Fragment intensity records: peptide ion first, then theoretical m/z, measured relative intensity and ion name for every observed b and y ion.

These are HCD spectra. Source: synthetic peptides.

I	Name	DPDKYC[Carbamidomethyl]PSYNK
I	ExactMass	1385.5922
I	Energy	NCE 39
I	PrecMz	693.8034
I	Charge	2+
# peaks
147.113/0.390 y1
213.087/0.660 b2
261.156/0.710 y2
328.114/0.320 b3
424.219/0.360 y3
456.209/0.230 b4
511.251/0.210 y4
530.250/0.080 y8^2
608.304/1.000 y5
619.272/0.240 b5
768.334/0.330 y6
779.303/0.160 b6
931.398/0.300 y7
963.388/0.030 b8
1059.493/0.060 y8
1174.520/0.110 y9

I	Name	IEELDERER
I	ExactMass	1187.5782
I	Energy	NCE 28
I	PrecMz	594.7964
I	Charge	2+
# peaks
175.119/0.821 y1
243.134/0.428 b2
295.156/0.643 y4^2
372.177/0.179 b3
409.212/0.250 y6^2
443.219/0.821 b7^2
460.263/0.214 y3
473.733/0.679 y7^2
538.254/0.250 y8^2
589.305/0.357 y4
600.288/0.179 b5
704.332/0.036 y5
885.431/1.000 b7
946.459/0.179 y7
1014.474/0.322 b8

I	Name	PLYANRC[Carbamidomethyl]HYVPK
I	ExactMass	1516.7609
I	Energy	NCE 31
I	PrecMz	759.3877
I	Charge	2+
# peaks
147.113/0.320 y1
211.144/0.730 b2
244.166/1.000 y2
343.234/0.380 y3
374.207/0.550 b3
506.297/0.020 y4
506.743/0.440 b8^2
588.274/0.700 b9^2
637.809/0.370 b10^2
643.356/0.230 y5
654.319/0.610 y10^2
686.335/0.020 b11^2
710.861/0.500 y11^2
715.389/0.020 b6
803.387/0.500 y6
875.419/0.030 b7
959.488/0.370 y7
1012.478/0.120 b8
1073.531/0.650 y8
1144.568/0.920 y9
1175.542/0.150 b9
1274.610/0.590 b10
1307.631/0.520 y10

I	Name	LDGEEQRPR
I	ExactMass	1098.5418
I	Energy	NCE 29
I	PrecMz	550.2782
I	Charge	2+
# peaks
175.119/0.010 y1
229.118/0.030 b2
272.172/0.060 y2
278.669/0.050 y4^2
343.191/0.040 y5^2
436.223/1.000 y7^2
493.736/0.050 y8^2
544.225/0.010 b5
556.331/0.030 y4
828.385/0.040 b7

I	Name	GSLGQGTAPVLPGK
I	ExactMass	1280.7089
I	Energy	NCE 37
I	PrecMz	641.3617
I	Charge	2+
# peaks
145.061/0.020 b2
147.113/0.090 y1
204.134/0.190 y2
258.145/0.030 b3
301.187/1.000 y3
315.166/0.040 b4
414.271/0.160 y4
610.392/0.170 y6
681.429/0.040 y7
782.477/0.020 y8
839.499/0.090 y9
1024.579/0.040 y11

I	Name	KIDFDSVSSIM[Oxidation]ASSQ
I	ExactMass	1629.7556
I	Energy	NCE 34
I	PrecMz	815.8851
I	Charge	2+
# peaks
147.076/1.000 y1
234.108/0.630 y2
242.186/0.050 b2
321.140/0.100 y3
357.213/0.070 b3
392.178/0.050 y4
539.213/0.080 y5
619.309/0.120 b5
620.300/0.050 b11^2
706.341/0.040 b6
805.409/0.180 b7
892.441/0.100 b8
979.473/0.180 b9
1092.557/0.160 b10

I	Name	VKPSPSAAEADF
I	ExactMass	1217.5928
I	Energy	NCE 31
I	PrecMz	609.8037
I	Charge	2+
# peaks
166.086/1.000 y1
228.171/0.450 b2
281.113/0.750 y2
334.192/0.020 b7^2
352.150/0.100 y3
369.711/0.060 b8^2
412.255/0.050 b4
434.232/0.100 b9^2
527.264/0.190 b11^2
552.230/0.020 y5
667.377/0.130 b7
738.414/0.230 b8
807.352/0.120 y8
867.457/0.370 b9
938.494/0.350 b10
991.437/0.420 y10
1053.521/0.570 b11
1119.532/0.040 y11

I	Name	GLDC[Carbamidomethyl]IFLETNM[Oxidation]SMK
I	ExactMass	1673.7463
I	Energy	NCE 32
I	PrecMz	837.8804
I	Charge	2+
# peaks
147.113/0.070 y1
171.113/0.210 b2
278.153/0.050 y2
286.140/0.240 b3
365.185/0.130 y3
446.170/0.300 b4
512.221/0.090 y4
559.254/0.120 b5
615.299/0.010 y10^2
626.264/0.150 y5
706.323/0.090 b6
727.311/0.380 y6
819.407/0.040 b7
856.354/0.540 y7
969.438/0.590 y8
1116.506/1.000 y9
1229.590/0.180 y10
1389.621/0.040 y11

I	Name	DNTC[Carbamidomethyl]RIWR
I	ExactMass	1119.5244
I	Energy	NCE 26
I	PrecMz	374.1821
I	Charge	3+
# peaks
175.119/0.170 y1
230.077/0.080 b2
315.695/0.190 y4^2
361.198/0.240 y2
395.711/0.440 y5^2
446.235/1.000 y6^2
474.282/0.120 y3
503.256/0.230 y7^2

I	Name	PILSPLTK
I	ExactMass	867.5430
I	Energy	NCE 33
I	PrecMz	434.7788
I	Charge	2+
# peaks
147.113/0.640 y1
211.144/0.510 b2
248.160/0.420 y2
324.228/0.090 b3
361.245/0.070 y3
411.260/0.170 b4
458.297/1.000 y4
508.313/0.060 b5
545.329/0.450 y5
621.397/0.040 b6
658.413/0.890 y6
771.497/0.440 y7

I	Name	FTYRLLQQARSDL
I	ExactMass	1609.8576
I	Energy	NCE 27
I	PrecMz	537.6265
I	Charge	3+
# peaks
132.102/0.030 y1
249.123/0.200 b2
284.648/0.020 b4^2
341.190/0.020 b5^2
345.182/0.020 y6^2
397.732/0.060 b6^2
409.212/0.030 y7^2
461.761/0.100 b7^2
490.262/0.040 y4
525.790/0.030 b8^2
561.299/0.180 y5
568.288/0.020 b4
600.346/0.060 y10^2
639.359/0.020 b10^2
681.372/0.060 b5
681.878/1.000 y11^2
682.875/0.110 b11^2
689.358/0.280 y6
732.402/0.560 y12^2
740.389/0.120 b12^2
794.456/0.110 b6
817.416/0.110 y7
922.515/0.050 b7

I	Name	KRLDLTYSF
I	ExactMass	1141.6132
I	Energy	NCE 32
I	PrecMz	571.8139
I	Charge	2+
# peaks
166.086/0.810 y1
253.118/1.000 y2
257.161/0.010 b4^2
285.203/0.030 b2
364.227/0.070 b6^2
416.182/0.050 y3
445.758/0.120 b7^2
489.274/0.170 b8^2
513.314/0.290 b4
626.398/0.210 b5
727.446/0.470 b6
890.509/0.680 b7
977.541/0.190 b8
1014.525/0.020 y8

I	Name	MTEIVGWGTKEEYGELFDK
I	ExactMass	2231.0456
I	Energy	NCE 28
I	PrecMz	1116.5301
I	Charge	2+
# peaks
147.113/0.143 y1
262.140/0.428 y2
362.138/0.857 b3
409.208/0.428 y3
475.222/0.714 b4
522.292/0.286 y4
708.356/0.286 y6
817.391/0.143 b7
829.888/0.714 y14^2
871.420/0.286 y7
879.423/0.428 y15^2
935.965/0.286 y16^2
1000.486/0.428 y17^2
1051.010/0.143 y18^2
1129.505/0.428 y9
1257.600/0.143 y10
1358.647/0.286 y11
1415.669/1.000 y12
1658.770/1.000 y14
1710.768/0.143 b15
1757.838/0.428 y15
1823.852/0.143 b16

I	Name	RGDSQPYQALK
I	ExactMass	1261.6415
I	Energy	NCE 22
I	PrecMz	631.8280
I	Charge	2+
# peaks
147.113/0.500 y1
260.197/0.310 y2
321.154/0.040 b6^2
329.157/0.480 b3
331.234/0.290 y3
402.685/0.080 b7^2
459.293/0.110 y4
466.715/0.450 b8^2
502.233/1.000 b9^2
544.247/0.420 b5
558.775/0.240 b10^2
719.409/0.210 y6
804.363/0.200 b7
932.422/0.270 b8
934.499/0.350 y8
1003.459/0.720 b9
1106.548/0.080 y10
1116.543/0.710 b10